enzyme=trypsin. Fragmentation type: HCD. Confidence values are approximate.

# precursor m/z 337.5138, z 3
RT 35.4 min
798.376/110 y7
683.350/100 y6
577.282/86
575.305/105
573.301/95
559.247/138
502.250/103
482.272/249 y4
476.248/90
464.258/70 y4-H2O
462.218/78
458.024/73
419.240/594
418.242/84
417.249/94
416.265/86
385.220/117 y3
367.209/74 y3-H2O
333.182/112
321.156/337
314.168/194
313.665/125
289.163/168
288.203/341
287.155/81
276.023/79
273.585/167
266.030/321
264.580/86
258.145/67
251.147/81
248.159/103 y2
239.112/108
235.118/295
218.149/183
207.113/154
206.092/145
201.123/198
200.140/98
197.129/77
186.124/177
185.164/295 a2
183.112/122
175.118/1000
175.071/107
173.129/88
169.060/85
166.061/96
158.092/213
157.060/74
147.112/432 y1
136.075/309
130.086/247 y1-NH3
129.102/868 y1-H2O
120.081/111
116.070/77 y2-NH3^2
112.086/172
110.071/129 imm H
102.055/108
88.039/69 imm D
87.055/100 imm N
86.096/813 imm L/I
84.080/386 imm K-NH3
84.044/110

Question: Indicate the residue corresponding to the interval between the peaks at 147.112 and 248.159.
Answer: For a gap of 101.047, the match is threonine (T), with residue mass 101.048.

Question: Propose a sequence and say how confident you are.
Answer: {"VLDSNPHTK": "firm, 99%"}

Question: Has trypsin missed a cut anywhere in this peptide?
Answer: Missed cleavages: none.

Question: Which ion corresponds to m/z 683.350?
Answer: The peak at m/z 683.350 is y6: the last 6 residues (SNPHTK), charge 1+.

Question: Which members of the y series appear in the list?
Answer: y1, y2, y3, y4, y6 and y7.

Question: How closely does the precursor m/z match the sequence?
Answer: The expected m/z is 337.5137, making the error +0.3 ppm.